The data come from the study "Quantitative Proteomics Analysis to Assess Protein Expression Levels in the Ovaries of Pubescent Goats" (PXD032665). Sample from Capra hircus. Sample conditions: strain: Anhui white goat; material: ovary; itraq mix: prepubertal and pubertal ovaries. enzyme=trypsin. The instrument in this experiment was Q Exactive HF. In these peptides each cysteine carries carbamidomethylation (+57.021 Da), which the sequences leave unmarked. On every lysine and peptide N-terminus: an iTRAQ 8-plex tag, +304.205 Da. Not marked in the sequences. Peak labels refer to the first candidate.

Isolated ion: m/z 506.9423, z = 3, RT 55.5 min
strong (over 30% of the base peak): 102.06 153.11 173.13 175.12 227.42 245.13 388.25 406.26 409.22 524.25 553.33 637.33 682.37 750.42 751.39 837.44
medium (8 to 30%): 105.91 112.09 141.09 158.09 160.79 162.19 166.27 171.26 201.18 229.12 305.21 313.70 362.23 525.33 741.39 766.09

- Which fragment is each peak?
  imm(E)	102.06
imm(R-NH3)	112.09
y1-NH3	158.09
y1	175.12
LD internal	229.12
y2-NH3	245.13
b1	406.26
y3	409.22
y4	524.25
a2	525.33
b2	553.33
y5	637.33
b3	682.37
y6	750.42
b4-H2O	751.39
y7	837.44

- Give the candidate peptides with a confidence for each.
  TFESLLDFSR
Match probability: 0.99

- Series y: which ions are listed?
  y1, y3, y4, y5, y6 and y7.

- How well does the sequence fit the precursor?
  That is an error of +1.2 ppm, since the calculated m/z is 506.9417.

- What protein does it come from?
  Hydroxyacyl-coenzyme A dehydrogenase, mitochondrial (A0A8C2PLV1), residues 193 to 202; the same sequence is also encoded elsewhere (other genes: 2).

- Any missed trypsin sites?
  Zero missed sites.